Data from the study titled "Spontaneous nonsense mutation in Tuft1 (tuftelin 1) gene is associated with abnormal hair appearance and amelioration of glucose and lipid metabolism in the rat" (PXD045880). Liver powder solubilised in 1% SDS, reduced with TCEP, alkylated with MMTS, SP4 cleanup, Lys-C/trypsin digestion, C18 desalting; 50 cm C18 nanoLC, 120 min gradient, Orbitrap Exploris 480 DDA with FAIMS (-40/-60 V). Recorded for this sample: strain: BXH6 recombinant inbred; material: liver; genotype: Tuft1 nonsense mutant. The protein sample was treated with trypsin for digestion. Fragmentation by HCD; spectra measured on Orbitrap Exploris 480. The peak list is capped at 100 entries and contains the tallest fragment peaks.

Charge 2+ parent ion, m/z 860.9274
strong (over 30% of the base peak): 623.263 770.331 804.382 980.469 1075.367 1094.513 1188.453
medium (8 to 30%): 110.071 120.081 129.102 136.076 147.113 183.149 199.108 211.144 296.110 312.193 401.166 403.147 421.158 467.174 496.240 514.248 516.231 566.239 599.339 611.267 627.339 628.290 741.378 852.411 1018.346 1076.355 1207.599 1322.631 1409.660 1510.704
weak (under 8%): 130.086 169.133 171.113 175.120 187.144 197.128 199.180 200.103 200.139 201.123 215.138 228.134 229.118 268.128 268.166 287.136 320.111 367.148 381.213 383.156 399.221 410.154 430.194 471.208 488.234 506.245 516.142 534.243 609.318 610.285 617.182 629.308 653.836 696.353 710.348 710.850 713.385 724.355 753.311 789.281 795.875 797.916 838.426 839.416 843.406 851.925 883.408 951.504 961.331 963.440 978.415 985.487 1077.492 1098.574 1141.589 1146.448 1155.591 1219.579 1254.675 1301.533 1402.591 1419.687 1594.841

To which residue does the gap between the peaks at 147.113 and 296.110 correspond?
That is a gap of 148.997, so it matches cysteine (C) with methylthio (MMTS) blocking (residue mass 148.997).

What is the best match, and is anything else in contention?
LPTSDLNPIFGVGNC(+45.99)K
Conf.: 99%

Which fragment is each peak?
Imm-F (120.081), y1-18 (129.102), y1-17 (130.086), y1 (147.113), int(PT-28) (171.113), a2 (183.149), int(PT) (199.108), int(LN-28) (200.139), int(DL-28) (201.123), b2 (211.144), int(LN) (228.134), int(DL) (229.118), y2 (296.110), b3 (312.193), b4-18 (381.213), b4 (399.221), int(PTSD) (401.166), y3 (410.154), int(SDLN) (430.194), y4 (467.174), b5-18 (496.240), b5 (514.248), y5 (566.239), a6 (599.339), b6-18 (609.318), y6 (623.263), b6 (627.339), int(PTSDLN) (628.290), a7 (713.385), b7-17 (724.355), b7 (741.378), y7-17 (753.311), y7 (770.331), y15-17^2 (795.875), y15^2 (804.382), b8 (838.426), precursor-18^2 (851.925), precursor-17^2 (852.411), y8 (883.408), b9 (951.504), y9-17 (963.440), y9 (980.469), y10-17 (1077.492), y10 (1094.513), b10 (1098.574), b11 (1155.591), y11 (1207.599), b12 (1254.675), y12 (1322.631), y13 (1409.660), y14 (1510.704)
Likely also present: GC(+45.99)ITIIGGGDTATC(+45.99)C(+45.99)AK [z=2] - b3 (320.111), y3 (367.148), b4 (421.158), y4 (516.142), b5 (534.243), y7 (789.281), y9 (961.331), y10 (1018.346), y11 (1075.367), y12 (1188.453), y13 (1301.533), y14 (1402.591)